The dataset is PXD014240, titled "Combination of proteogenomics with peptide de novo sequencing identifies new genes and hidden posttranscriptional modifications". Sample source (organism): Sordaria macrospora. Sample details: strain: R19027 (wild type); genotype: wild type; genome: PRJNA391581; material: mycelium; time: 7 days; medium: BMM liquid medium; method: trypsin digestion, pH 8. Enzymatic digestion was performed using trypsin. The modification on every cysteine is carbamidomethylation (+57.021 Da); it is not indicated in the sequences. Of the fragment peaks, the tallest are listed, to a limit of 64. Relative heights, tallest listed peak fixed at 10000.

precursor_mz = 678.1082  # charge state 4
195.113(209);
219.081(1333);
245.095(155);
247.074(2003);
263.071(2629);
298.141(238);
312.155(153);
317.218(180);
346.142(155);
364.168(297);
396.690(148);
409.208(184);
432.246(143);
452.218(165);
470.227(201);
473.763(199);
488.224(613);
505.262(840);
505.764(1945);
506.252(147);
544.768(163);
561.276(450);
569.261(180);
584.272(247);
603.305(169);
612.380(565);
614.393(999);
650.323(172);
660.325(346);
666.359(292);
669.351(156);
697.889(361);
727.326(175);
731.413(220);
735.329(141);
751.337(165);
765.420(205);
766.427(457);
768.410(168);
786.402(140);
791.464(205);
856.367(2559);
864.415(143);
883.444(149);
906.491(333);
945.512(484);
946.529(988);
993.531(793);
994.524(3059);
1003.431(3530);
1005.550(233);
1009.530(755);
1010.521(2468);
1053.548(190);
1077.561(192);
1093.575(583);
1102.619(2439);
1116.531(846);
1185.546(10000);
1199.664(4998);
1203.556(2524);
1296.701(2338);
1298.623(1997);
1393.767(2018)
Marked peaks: 317.218 (y3 +AVK), 432.246 (y4 +D), 791.464 (y7 +LFV), 906.491 (y8 +D), 1005.550 (y9 +V), 1102.619 (y10 +P), 1199.664 (y11 +P), 1296.701 (y12 +P), 1393.767 (y13 +P), 569.261 (b4), 727.326 (b6 +SA), 364.168 (b6^2+), 856.367 (b7 +E), 1003.431 (b8 +F), 1116.531 (b9 +I), 1203.556 (b10 +S), 505.262 (b4-64), 1185.546 (b10-18), 1298.623 (b11-18), 650.323 (b11-17^2+), 195.113 (int. PP), 312.155 (int. PVD), 409.208 (int. PPVD)
Peptide: RM[+15.9949]QHSAEFISIPPPPVDLFVDAVK (high)
Monoisotopic mass: 2708.3996 Da
Precursor mass error: +1.5 ppm
Bonds covered: 15 of 23
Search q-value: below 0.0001
Order not fixed by the main ion series: R1-H4, S5-A6, L18-V20, A22-K24